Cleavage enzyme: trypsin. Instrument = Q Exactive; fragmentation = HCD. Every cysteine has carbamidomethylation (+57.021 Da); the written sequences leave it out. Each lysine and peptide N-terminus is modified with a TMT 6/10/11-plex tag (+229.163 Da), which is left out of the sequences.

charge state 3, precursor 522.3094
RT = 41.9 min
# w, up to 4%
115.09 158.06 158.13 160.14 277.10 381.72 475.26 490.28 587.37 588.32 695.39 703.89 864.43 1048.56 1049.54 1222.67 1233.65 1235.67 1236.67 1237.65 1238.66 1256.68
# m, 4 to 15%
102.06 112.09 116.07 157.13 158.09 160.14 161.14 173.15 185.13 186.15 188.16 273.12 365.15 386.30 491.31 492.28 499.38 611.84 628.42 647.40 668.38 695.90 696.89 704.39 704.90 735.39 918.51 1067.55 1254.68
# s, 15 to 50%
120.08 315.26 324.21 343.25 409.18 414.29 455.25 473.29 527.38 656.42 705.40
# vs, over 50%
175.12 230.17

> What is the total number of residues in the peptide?
9 residues.

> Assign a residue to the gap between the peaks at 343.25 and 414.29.
For a gap of 71.04, the match is alanine (A), with residue mass 71.04.

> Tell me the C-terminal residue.
Arginine, R.

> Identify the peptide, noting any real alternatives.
{"IALEFDKDR": "very high"}

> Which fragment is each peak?
y1+ 175.12, y3+ 647.40, y3++ 324.21, y4++ 381.72, y5++ 455.25, y8+ 1222.67, y8++ 611.84, b1+ 343.25, b2+ 414.29, b3+ 527.38, b4+ 656.42, b6+ 918.51, b8++ 695.90, y1-NH3+ 158.09, y2-NH3+ 273.12, a1+ 315.26, a2+ 386.30, a3+ 499.38, a4+ 628.42, internal AL-CO 157.13, internal AL 185.13, internal DK 473.29, internal DKD 588.32, internal FDKD 735.39, immonium E 102.06, immonium R-NH3 112.09, immonium F 120.08, whole tag 230.17